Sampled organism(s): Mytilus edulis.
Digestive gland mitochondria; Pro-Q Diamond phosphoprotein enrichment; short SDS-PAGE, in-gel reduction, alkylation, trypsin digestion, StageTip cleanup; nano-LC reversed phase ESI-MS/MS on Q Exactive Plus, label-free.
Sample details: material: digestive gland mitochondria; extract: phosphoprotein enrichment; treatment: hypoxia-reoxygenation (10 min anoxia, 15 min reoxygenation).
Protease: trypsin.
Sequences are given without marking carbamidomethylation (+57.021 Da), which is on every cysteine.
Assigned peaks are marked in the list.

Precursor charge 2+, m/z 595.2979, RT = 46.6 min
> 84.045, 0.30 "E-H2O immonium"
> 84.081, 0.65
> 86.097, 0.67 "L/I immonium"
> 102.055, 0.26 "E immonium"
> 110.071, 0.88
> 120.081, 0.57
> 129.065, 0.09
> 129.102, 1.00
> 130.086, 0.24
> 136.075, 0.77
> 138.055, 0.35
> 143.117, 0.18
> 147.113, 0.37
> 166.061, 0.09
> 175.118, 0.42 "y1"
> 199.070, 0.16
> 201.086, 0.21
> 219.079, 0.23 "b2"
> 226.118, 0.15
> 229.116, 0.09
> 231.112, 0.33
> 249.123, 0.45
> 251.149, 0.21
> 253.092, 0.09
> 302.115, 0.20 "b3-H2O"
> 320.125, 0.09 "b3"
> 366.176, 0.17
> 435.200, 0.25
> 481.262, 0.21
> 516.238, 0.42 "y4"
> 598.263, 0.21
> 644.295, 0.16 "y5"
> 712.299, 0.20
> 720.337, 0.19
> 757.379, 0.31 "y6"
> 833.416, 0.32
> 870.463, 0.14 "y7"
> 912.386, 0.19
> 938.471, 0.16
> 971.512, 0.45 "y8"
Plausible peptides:
#1 AM[Oxidation]TLIQPEDR | near certain
Mods: oxidation on M2
Formula: C49H84N14O18S
Calculated monoisotopic mass: 1188.5809 Da
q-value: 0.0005
Observed mass: 1188.581 Da
Order not shown by the fragments: A1-M2, P7-D9